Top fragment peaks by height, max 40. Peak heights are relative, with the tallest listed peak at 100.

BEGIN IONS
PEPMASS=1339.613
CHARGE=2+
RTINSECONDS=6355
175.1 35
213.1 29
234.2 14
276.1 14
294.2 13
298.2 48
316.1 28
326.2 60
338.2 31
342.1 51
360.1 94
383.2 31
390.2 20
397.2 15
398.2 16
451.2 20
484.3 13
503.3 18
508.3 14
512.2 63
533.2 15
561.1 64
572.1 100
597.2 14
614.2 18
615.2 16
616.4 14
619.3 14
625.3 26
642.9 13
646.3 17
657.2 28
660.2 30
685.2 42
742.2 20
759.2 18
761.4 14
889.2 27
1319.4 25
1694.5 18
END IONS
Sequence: (pyro)-QTM(ox)PDIGELPDYGPFEQFYLYR
Est. probability: 99%
Formula: C125H172N26O38S; Calculated monoisotopic mass: 2677.2047 Da; Explained intensity: 49%; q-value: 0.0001; Source protein: Putative tail sheath protein (SPN3US_0256, G5DEZ9); Taxon: Salmonella phage
Peaks accounted for: 175.1 -> y1; 213.1 -> b2; 338.2 -> y2; 342.1 -> b3-H2O; 360.1 -> b3; 451.2 -> y3; 572.1 -> b5; 597.2 -> y4-NH3; 614.2 -> y4; 657.2 -> a6; 685.2 -> b6; 742.2 -> b7; 761.4 -> y5; 889.2 -> y6; 1319.4 -> y10; 1694.5 -> y13

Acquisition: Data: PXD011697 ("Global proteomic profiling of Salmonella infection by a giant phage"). The specimen is from Salmonella phage SPN3US. Experimental condition: material: cells; medium: M9CA medium with glucose. Proteolytic enzyme: trypsin. Mass spectrometer: Orbitrap Fusion Lumos. Fragment tolerance: 0.5 m/z.